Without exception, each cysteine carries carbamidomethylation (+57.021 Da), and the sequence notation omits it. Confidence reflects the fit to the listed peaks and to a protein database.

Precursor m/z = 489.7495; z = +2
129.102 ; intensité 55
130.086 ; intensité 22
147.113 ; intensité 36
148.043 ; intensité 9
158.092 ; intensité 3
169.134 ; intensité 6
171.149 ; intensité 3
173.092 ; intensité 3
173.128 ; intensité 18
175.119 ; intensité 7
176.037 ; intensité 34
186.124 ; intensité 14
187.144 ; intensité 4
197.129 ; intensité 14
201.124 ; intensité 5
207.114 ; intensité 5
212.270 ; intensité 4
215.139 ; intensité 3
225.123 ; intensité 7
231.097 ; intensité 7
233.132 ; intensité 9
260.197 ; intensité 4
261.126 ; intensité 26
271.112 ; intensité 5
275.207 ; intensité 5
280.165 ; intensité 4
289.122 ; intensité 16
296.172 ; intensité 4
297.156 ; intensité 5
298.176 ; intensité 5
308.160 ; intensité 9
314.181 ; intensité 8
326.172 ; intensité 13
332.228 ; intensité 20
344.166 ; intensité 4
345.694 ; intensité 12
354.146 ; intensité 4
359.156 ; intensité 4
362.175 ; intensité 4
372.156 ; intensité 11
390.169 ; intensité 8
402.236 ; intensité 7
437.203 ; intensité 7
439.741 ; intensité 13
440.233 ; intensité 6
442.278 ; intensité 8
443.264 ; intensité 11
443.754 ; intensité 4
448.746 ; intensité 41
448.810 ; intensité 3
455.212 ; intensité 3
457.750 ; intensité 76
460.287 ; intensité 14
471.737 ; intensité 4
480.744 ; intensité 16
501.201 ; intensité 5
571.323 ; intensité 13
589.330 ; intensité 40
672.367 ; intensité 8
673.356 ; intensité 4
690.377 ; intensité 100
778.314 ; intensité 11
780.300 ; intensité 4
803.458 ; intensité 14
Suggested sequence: (+27.99)-M(+15.99)LTEQGKK (confidence 90%)
PTMs: formylation on the N-terminus and oxidation on M1; Error: -0.8 ppm; Species: Mus musculus
Fragment assignments: y1-H2O at 129.102, y1-NH3 at 130.086, y1 at 147.113, a1 at 148.043, b1 at 176.037, internal GK at 186.124, internal LT-CO at 187.144, internal LT-H2O at 197.129, internal LT at 215.139, b2-CH4SO at 225.123, internal TE at 231.097, a2 at 261.126, b2-H2O at 271.112, y2 at 275.207, b2 at 289.122, internal QGK at 314.181, b3-CH4SO at 326.172, y3 at 332.228, y6(2+) at 345.694, internal TEQ at 359.156, a3 at 362.175, b3-H2O at 372.156, b3 at 390.169, y7(2+) at 402.236, y4-H2O at 442.278, y4-NH3 at 443.264, b4-CH4SO at 455.212, parent-CH4SO(2+) at 457.750, y4 at 460.287, parent-H2O(2+) at 480.744, b4-H2O at 501.201, y5-H2O at 571.323, y5 at 589.330, y6-H2O at 672.367, y6-NH3 at 673.356, y6 at 690.377, y7 at 803.458

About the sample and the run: Sample species: Mus musculus. Sample conditions: genotype: wild type; material: heart; extract: integral membrane fraction (carbonate-extracted); time: adult. Proteins were proteolysed with trypsin.